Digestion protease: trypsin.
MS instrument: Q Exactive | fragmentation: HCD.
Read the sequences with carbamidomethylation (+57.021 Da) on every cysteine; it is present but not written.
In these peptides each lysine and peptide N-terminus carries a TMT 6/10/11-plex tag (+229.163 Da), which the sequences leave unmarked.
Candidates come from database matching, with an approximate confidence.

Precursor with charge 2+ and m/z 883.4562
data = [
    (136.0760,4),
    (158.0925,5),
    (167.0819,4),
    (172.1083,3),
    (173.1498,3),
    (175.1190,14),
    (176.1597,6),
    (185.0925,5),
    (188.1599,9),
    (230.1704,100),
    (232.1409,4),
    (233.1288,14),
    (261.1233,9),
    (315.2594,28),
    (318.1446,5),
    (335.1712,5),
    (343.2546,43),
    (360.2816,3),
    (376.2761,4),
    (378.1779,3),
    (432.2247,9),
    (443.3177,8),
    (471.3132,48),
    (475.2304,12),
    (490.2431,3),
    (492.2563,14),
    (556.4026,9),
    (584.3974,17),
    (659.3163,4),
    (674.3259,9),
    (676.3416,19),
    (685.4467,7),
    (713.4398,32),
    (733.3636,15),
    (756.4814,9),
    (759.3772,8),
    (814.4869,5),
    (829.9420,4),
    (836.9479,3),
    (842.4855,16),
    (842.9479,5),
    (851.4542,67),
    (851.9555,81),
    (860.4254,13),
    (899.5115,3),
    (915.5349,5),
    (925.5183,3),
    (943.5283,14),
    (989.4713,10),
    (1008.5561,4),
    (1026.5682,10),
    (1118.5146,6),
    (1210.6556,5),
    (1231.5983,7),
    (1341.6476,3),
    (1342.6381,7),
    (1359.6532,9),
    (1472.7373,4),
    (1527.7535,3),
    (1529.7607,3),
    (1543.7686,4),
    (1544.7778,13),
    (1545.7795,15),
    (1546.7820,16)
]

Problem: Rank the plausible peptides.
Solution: LQLEETM(+15.99)PSPYGR
Posterior probability: 0.99

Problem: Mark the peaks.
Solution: 136.0760 -> imm. Y, 158.0925 -> y1-NH3, 175.1190 -> y1, 230.1704 -> intact tag, 232.1409 -> y2, 315.2594 -> a1, 318.1446 -> internal PYG, 343.2546 -> b1, 378.1779 -> y3-NH3, 443.3177 -> a2, 471.3132 -> b2, 475.2304 -> y4-NH3, 492.2563 -> y4, 556.4026 -> a3, 584.3974 -> b3, 659.3163 -> y6-NH3, 676.3416 -> y6, 685.4467 -> a4, 713.4398 -> b4, 759.3772 -> y7-CH4SO, 814.4869 -> a5, 842.4855 -> b5, 851.4542 -> parent-CH4SO++, 851.9555 -> parent-CH4SO++ isotope, 860.4254 -> y8-CH4SO, 915.5349 -> a6, 925.5183 -> b6-H2O, 943.5283 -> b6, 989.4713 -> y9-CH4SO, 1026.5682 -> b7-CH4SO, 1118.5146 -> y10-CH4SO, 1210.6556 -> b9-CH4SO, 1231.5983 -> y11-CH4SO, 1359.6532 -> y12-CH4SO

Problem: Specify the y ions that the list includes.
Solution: y1, y2, y4 and y6.